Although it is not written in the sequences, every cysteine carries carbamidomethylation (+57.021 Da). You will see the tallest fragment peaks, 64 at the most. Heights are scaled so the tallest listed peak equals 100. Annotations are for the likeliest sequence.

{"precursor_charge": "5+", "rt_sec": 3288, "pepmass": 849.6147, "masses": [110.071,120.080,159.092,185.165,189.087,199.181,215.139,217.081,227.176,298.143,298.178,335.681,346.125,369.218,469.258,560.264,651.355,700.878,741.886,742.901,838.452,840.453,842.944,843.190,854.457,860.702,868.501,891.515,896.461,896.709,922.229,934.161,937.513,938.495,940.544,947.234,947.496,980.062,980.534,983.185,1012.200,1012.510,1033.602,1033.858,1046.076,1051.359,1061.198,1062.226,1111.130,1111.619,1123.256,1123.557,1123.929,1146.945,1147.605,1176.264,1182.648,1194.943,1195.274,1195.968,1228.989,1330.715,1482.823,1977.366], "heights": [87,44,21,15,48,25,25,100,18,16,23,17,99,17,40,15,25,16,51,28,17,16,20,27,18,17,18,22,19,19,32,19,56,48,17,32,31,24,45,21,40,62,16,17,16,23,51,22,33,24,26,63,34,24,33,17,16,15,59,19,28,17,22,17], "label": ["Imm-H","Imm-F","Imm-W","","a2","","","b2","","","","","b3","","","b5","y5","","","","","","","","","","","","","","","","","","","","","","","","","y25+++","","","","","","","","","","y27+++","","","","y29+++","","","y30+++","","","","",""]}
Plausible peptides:
1. SEEITTGSAWFSFLESHNKLDKDN[+0.9840]LSYIEHIFEISR (confidence 30%)
2. SEEITTGSAWFSFLESHN[+0.9840]KLDKDNLSYIEHIFEISR (confidence 20%)
3. SEEITTGSAWFSFLESHNKLDKDNLSYIEHIFEISR at M+1 (confidence 10%)
4. another sequence or form (confidence 40%)
Observed mass: 4243.037 Da

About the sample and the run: Species: Homo sapiens. Proteolysis: trypsin. Peptides were fragmented with HCD.